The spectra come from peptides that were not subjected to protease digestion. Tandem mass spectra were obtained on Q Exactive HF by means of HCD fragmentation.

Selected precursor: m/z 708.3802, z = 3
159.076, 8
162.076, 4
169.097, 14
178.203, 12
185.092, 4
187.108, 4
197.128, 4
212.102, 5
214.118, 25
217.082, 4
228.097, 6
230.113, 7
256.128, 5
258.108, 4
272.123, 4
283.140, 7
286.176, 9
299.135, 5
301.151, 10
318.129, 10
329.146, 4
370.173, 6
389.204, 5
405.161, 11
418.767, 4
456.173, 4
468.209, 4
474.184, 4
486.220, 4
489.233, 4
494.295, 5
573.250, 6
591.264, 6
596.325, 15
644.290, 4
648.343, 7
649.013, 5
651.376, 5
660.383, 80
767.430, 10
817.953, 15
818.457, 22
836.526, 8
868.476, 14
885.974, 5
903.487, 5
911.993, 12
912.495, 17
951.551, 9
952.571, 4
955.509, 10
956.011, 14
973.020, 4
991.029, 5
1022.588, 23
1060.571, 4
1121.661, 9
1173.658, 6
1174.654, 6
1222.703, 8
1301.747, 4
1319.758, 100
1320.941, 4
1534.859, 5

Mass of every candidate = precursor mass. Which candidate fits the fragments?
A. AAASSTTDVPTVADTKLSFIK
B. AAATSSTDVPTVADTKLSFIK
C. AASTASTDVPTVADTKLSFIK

Option A. Matched b and y ion counts: 18 for A, 15 for B and 14 for C.

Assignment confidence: 99%
Annotated peaks: 494.295: y4, 836.526: y7, 418.767: y7(2+), 951.551: y8, 1022.588: y9, 1121.661: y10, 1222.703: y11, 1319.758: y12, 660.383: y12(2+), 767.430: y14(2+), 817.953: y15(2+), 868.476: y16(2+), 911.993: y17(2+), 955.509: y18(2+), 991.029: y19(2+), 214.118: b3, 301.151: b4, 489.233: b6, 1301.747: y12-H2O, 651.376: y12-H2O(2+), 903.487: y17-NH3(2+), 283.140: b4-H2O, 370.173: b5-H2O, 159.076: int AS, 197.128: int VP, 212.102: int AAS-H2O, 217.082: int TD, 230.113: int AAS, 318.129: int TTD, 405.161: int STTD, 818.457: y15(2+) M+1, 912.495: y17(2+) M+1, 956.011: y18(2+) M+1